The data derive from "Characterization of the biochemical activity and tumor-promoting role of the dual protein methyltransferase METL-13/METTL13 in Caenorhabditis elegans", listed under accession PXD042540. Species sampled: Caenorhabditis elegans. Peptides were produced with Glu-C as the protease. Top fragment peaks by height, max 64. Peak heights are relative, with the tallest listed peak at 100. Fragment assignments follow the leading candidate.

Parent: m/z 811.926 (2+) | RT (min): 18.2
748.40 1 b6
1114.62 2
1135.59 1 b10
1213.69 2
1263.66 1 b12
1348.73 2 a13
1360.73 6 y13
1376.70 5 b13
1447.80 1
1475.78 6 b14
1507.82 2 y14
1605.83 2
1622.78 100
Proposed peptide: DFPKFLKSGDAGIVE
Conf.: almost certain
Competing matches: none close
Modifications: none; Theoretical neutral mass: 1621.8352 Da; Matched intensity: 19%; Bonds covered: 7 of 14; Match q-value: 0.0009; Protein: Elongation factor 1-alpha (eef-1A.1, P53013); Position in protein: 389-403; Precursor neutral mass: 1621.837 Da; Order not fixed by the main ion series: P3-L6, K7-D10, A11-G12